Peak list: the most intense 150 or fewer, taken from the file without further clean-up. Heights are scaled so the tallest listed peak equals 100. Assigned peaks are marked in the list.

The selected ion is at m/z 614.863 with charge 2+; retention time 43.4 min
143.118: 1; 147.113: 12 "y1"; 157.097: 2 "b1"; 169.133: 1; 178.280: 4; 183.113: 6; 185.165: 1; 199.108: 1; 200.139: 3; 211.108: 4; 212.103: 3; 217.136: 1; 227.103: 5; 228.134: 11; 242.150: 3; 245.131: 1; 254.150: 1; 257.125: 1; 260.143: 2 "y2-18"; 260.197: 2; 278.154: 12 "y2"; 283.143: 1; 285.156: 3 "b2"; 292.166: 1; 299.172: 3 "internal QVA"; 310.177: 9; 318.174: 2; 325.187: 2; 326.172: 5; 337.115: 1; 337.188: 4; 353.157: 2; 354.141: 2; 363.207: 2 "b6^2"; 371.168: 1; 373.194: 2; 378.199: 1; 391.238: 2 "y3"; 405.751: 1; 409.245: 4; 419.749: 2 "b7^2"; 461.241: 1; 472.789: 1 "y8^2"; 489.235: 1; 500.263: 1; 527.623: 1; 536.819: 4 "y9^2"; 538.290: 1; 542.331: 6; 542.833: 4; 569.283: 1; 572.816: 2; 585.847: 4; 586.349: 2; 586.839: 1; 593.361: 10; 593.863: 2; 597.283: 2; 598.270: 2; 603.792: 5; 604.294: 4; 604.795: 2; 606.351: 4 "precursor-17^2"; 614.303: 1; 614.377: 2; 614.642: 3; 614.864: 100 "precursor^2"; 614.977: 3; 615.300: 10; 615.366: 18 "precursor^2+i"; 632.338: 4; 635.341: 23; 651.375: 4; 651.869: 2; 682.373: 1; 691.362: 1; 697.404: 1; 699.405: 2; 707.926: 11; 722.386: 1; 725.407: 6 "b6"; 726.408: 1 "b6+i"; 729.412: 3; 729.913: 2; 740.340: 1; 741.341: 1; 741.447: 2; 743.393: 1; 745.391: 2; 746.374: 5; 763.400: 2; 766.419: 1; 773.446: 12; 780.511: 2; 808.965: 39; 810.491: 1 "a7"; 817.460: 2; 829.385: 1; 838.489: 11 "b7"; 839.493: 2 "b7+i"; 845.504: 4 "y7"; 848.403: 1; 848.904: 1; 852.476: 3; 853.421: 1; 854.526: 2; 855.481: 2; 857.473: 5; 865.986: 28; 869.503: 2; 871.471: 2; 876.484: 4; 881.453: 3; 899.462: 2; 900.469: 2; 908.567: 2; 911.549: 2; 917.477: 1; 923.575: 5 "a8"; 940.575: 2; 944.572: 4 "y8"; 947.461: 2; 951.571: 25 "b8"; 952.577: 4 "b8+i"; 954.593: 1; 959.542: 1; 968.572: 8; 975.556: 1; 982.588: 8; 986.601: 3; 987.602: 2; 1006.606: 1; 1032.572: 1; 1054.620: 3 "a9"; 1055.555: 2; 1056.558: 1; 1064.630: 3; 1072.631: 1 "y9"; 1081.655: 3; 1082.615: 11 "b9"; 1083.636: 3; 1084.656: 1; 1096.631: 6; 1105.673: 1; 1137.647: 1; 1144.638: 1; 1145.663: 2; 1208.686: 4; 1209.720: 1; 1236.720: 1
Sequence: (+43.01)-LQVARNLIMK (confidence 90%)
Molecular formula: C53H97N17O14S
Share of listed intensity explained: 37%
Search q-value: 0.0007
Residues whose order the peaks leave open: A4-N6

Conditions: Species in the dataset: Homo sapiens and Mus musculus. Experimental condition: genotype: JMJD5 catalytically dead mutant. Proteins were cut into peptides with trypsin. These are HCD spectra acquired on Orbitrap Fusion Lumos.